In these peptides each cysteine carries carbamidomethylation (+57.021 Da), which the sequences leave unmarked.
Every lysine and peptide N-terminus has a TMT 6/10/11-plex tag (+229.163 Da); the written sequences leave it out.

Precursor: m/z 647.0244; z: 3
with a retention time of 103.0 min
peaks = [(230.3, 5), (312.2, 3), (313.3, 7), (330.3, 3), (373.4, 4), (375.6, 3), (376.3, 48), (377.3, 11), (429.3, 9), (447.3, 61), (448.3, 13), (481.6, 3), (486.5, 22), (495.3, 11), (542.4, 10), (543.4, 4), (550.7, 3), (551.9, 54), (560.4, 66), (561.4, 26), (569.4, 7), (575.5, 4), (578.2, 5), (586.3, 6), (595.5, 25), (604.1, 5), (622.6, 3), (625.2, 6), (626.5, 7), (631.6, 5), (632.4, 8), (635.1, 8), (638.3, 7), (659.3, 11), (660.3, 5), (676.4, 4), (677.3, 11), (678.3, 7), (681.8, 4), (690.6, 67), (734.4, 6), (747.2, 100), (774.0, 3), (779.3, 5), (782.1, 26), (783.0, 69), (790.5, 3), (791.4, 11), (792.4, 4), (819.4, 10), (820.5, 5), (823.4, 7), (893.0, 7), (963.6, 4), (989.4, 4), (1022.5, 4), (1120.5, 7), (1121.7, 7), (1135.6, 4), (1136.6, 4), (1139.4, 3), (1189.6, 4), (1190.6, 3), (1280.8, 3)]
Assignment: GAGYVGGPTMCVIAK
Conf.: 0.99
Mods: only the fixed ones
Formula: C80[13C]8H145N19[15N]2O23S2
Calculated mass: 1938.0473 Da
Mass error: +2.1 ppm
Share of listed intensity explained: 68%
Bond coverage: 8 of 14
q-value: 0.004
Peptide ends: one end was not made by the enzyme
Residues whose order the peaks leave open: G1-Y4, G7-T9, C11-V12
Labelled peaks:
376.3,y1 +K
447.3,y2 +A
560.4,y3 +I
819.4,y5 +CV
578.2,b4
677.3,b5 +V
734.4,b6 +G
989.4,b9 +GPT
495.3,b9^2
1120.5,b10 +M
690.6,b12^2 +CV
747.2,b13^2 +I
429.3,y2-H2O
542.4,y3-H2O
486.5,b9-H2O^2
551.9,b10-H2O^2
659.3,y4 or b5-H2O
782.1,b14^2 or y13-H2O^2
791.4,b7 or y13^2
377.3,y1 M+1
448.3,y2 M+1
561.4,y3 M+1
820.5,y5 M+1

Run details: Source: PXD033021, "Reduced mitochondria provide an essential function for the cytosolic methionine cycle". Species of origin: Paratrimastix pyriformis. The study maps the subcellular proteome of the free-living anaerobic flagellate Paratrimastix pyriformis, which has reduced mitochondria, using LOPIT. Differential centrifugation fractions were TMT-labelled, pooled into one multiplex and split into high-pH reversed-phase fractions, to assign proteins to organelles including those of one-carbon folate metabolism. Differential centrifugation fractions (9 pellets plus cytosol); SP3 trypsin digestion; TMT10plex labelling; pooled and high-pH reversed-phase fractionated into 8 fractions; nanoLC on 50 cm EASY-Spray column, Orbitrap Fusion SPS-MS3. Conditions of this sample: material: cells; tmt channels: differential centrifugation subcellular fractions (LOPIT). Protease used: trypsin. Setup: Orbitrap Fusion, CID. The fragment scans are low resolution (about ±0.5 m/z).